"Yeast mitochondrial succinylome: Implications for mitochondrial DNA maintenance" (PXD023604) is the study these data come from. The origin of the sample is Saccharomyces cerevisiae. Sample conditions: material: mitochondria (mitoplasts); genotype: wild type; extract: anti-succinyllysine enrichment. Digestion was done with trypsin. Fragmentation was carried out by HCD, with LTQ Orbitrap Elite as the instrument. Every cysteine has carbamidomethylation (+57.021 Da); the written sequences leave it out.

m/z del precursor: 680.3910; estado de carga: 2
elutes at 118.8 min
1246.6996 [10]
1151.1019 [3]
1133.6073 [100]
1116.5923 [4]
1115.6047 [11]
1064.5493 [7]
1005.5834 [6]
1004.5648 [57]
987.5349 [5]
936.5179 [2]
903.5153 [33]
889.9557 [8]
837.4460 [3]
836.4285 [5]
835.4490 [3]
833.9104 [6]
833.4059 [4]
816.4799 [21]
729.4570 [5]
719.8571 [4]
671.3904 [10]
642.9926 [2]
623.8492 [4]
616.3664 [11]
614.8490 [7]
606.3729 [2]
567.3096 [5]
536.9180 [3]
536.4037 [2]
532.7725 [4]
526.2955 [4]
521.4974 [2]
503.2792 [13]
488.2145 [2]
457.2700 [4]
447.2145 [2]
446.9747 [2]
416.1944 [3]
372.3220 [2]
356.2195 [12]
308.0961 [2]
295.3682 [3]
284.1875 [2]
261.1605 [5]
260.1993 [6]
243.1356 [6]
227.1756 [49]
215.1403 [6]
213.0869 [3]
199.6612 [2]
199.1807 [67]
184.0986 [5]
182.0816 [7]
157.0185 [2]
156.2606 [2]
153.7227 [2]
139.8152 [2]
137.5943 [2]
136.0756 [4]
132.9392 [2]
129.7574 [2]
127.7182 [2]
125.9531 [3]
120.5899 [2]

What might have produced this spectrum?
LLETSSLINELK
How sure: very strong, 99%

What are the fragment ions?
a2: 199.1807
int. LE-CO: 215.1403
b2: 227.1756
int. LE: 243.1356
y2: 260.1993
b3: 356.2195
b4: 457.2700
y4: 503.2792
b5-H2O: 526.2955
y10²⁺: 567.3096
y11-H2O²⁺: 614.8490
y5: 616.3664
y11²⁺: 623.8492
parent-H2O²⁺: 671.3904
y6: 729.4570
y7: 816.4799
y8: 903.5153
y9-NH3: 987.5349
y9: 1004.5648
y10-H2O: 1115.6047
y10-NH3: 1116.5923
y10: 1133.6073
y11: 1246.6996

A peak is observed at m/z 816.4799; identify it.
The signal at m/z 816.4799 corresponds to y7, namely the last 7 residues (SLINELK), charge 1+.

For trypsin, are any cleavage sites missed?
No missed cleavages.

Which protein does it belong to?
Large ribosomal subunit protein bL12m (MNP1, P53163), residues 66 to 77.